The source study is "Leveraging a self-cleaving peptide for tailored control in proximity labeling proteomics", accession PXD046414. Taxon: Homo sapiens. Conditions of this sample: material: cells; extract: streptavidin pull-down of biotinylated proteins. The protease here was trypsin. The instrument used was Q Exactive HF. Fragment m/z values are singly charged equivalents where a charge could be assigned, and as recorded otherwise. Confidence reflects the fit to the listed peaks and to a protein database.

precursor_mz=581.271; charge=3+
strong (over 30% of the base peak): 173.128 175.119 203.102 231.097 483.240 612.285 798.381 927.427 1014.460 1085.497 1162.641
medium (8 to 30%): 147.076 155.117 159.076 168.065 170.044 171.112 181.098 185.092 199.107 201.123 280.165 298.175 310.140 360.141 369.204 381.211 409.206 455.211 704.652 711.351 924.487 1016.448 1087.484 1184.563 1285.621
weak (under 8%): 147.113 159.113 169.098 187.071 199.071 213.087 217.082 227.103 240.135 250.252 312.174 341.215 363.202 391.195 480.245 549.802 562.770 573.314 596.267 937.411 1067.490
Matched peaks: 175.119: y1+ +R, 312.174: y2+ +H, 369.204: y3+ +G, 483.240: y4+ +N, 612.285: y5+ +E, 711.351: y6+ +V, 798.381: y7+ +S, 927.427: y8+ +E, 1014.460: y9+ +S, 1085.497: y10+ +A, 1184.563: y11+ +V, 1285.621: y12+ +T, 231.097: b2+ +TE, 360.141: b3+ +E, 455.211: y8-H2O++, 1067.490: y10-H2O+, 213.087: b2-H2O+, 203.102: a2+, 159.076: int(AS), 171.112: int(VA), 173.128: int(TV-CO), 181.098: int(PT-H2O), 199.071: int(SE-H2O), 199.107: int(PT), 201.123: int(TV), 217.082: int(SE), 227.103: int(EP), 280.165: int(PTV-H2O), 298.175: int(PTV)
What it could be:
1. TEEPTVASESVENGHR	0.99
Mods: none
Molecular formula: C70H112N22O30
Calculated mass: 1740.7915 Da
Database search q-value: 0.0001
From protein: Nuclear receptor coactivator 6 (NCOA6, Q14686)
Residues: 2020-2035
Species: Homo sapiens
Order taken from the database: T1-E2